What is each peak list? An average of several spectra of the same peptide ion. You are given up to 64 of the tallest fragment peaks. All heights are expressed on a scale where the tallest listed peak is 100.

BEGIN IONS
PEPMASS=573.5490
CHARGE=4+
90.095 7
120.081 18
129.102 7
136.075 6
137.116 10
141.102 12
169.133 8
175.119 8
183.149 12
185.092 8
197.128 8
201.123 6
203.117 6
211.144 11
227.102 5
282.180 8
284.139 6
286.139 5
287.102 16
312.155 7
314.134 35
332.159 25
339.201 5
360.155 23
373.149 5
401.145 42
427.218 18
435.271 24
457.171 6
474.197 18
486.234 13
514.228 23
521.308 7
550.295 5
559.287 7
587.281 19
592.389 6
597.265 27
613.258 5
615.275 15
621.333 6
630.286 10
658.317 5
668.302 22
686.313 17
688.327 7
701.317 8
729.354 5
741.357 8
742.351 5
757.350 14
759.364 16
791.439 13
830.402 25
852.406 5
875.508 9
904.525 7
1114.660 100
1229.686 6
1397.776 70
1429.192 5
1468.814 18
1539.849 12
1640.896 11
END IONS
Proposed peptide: M(+15.99)FENITAAPADPILGLADLFR
ID confidence: confident, 98%
Calculated monoisotopic mass: 2290.1668 Da
Explained intensity: 45%
Protein match: Aspartate aminotransferase (aspC, P00509)
Residues: 1-21
Protein's organism: Escherichia coli
Stretches of unproven order: M1-I5, P9-A10, P12-I13, G15-L16, L19-F20
Fragment annotation: 120.08 -> immonium F, 175.12 -> y1+, 360.16 -> b3-CH4SO+, 435.27 -> y3+, 474.20 -> b4-CH4SO+, 550.30 -> y4+, 587.28 -> b5-CH4SO+, 621.33 -> y5+, 688.33 -> b6-CH4SO+, 759.36 -> b7-CH4SO+, 791.44 -> y7+, 830.40 -> b8-CH4SO+, 904.53 -> y8+, 1114.66 -> y10+, 1229.69 -> y11+, 1397.78 -> y13+, 1468.81 -> y14+, 1539.85 -> y15+, 1640.90 -> y16+

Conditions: Taxonomy: Escherichia coli. The fragments were produced by HCD.